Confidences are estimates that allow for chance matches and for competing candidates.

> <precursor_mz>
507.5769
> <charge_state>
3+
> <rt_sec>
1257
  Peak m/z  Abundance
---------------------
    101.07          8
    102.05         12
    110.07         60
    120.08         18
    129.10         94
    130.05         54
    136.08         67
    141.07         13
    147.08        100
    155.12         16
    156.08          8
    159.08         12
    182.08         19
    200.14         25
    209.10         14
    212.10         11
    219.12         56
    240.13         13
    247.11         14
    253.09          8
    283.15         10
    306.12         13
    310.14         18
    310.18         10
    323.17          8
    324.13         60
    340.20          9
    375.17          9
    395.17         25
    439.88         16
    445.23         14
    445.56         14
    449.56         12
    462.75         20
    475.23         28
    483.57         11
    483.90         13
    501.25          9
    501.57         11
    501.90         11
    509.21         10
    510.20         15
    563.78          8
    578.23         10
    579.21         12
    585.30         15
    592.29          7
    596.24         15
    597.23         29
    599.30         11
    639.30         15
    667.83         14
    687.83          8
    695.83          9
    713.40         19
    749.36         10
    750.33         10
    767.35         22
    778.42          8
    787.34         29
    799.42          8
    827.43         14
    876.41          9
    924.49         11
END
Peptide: ADHAN[Deamidated]SPNKKFYQ - fairly high
Modifications: deamidation on N5 | Formula: C67H97N19O22 | Protein match: Trifunctional enzyme subunit alpha, mitochondrial (HADHA, P40939) | Residues: 751-763 | Protein's organism: Homo sapiens | Residues whose order the peaks leave open: K10-F11
Peak assignments: 101.07 is imm. Q; 110.07 is imm. H; 120.08 is imm. F; 130.05 is y1-NH3+; 136.08 is imm. Y; 147.08 is y1+; 159.08 is a2+; 209.10 is int HA; 212.10 is int PN; 253.09 is int DH; 306.12 is b3-H2O+; 310.14 is y2+; 324.13 is b3+; 340.20 is int PNK; 395.17 is b4+; 445.56 is y11+++; 462.75 is y7++; 483.90 is y12+++; 501.57 is parent-H2O+++; 501.90 is parent-NH3+++; 510.20 is b5+; 563.78 is y9++; 579.21 is b6-H2O+; 585.30 is y4+; 597.23 is b6+; 599.30 is y10++; 667.83 is y11++; 687.83 is b12++; 713.40 is y5+; 778.42 is int PNKKFY; 827.43 is y6+; 924.49 is y7+

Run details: Origin (species): Homo sapiens. Note that fragmentation was by HCD.